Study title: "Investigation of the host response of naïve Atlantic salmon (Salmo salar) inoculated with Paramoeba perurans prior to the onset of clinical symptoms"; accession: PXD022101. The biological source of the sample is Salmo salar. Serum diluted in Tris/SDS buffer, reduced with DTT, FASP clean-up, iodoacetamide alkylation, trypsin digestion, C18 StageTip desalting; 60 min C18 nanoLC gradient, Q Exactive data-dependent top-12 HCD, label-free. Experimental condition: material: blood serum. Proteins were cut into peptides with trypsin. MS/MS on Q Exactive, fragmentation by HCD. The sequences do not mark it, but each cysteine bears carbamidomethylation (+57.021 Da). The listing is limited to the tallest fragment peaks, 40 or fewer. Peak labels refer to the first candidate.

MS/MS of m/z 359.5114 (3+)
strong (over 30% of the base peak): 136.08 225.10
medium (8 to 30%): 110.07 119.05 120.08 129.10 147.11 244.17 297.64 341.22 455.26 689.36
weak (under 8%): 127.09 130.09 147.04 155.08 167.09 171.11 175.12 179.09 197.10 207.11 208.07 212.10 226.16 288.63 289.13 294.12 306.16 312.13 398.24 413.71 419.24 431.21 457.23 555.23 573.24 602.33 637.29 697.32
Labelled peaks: 147.11 y1 +K | 244.17 y2 +P | 341.22 y3 +P | 171.11 y3++ | 398.24 y4 +G | 455.26 y5 +G | 602.33 y6 +F | 689.36 y7 +S | 413.71 y8++ +H | 457.23 y9++ +S | 129.10 y1-H2O | 130.09 y1-NH3 | 226.16 y2-H2O | 127.09 GP-CO internal | 155.08 GP internal | 197.10 SH-CO internal | 212.10 GGP internal | 225.10 SH internal | 294.12 SHS-H2O internal | 312.13 SHS internal | 110.07 imm. H | 120.08 imm. F | 136.08 imm. Y
Best hit: YSHSFGGPPK (confidence 0.99)
Chemical formula: C50H69N13O14
Share of listed intensity explained: 77%
Cleavages seen: 9 of 9
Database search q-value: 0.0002
Measured neutral mass: 1075.512 Da